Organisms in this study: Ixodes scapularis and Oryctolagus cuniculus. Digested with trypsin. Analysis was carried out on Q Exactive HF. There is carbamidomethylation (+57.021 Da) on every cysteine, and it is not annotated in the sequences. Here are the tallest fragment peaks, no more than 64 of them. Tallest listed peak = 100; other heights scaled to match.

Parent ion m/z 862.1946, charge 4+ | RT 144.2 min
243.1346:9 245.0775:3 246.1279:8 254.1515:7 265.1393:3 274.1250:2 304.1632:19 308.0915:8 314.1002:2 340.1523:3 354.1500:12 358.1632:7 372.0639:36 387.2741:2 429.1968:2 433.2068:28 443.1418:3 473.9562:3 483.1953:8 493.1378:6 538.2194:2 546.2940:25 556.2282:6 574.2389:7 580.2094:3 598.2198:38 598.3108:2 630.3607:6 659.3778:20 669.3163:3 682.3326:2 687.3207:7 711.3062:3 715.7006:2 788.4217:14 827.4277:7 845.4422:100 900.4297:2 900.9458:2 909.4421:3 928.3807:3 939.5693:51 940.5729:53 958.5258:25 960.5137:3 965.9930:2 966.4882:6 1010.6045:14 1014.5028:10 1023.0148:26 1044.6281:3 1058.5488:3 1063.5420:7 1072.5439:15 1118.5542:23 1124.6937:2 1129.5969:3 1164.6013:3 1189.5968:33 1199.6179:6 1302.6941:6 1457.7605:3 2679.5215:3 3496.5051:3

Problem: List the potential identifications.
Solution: ESDELIGDKVHHALESGLNVIACIGELLEER
Posterior probability: 99%

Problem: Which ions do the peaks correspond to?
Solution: y_7 = 845.4422, y_10 = 1189.5968, y_3 = 433.2068, b_19^2+ = 1023.0148, y_8 = 958.5258, y_4 = 546.2940, y_9 = 1118.5542, y_5 = 659.3778, y_2 = 304.1632, b_20^2+ = 1072.5439, y_6 = 788.4217, b_19-NH3^2+ = 1014.5028, internal EL = 243.1346, internal CI-CO = 246.1279, b_5 = 574.2389, internal DEL = 358.1632, y_7-H2O = 827.4277, b_20-H2O^2+ = 1063.5420, b_6 = 687.3207, b_5-H2O = 556.2282, y_11 = 1302.6941, b_4-H2O = 443.1418, b_6-H2O = 669.3163, b_17^2+ = 909.4421, internal DE = 245.0775, internal DEL-H2O = 340.1523, y_4-NH3^2+ = 265.1393, b_22^2+ = 1164.6013, b_17-H2O^2+ = 900.4297, b_18^2+ = 965.9930, internal CI = 274.1250, b_3-H2O = 314.1002, b_19^3+ = 682.3326

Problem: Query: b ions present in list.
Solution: b5, b6, b17, b18, b19, b20 and b22.

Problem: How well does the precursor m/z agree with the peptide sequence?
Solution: A theoretical m/z of 862.1872 puts the error at +8.6 ppm.

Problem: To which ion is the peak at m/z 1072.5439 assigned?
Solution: m/z 1072.5439 is labelled b_20^2+, which refers to the first 20 residues (ESDELIGDKVHHALESGLNV), charge 2+.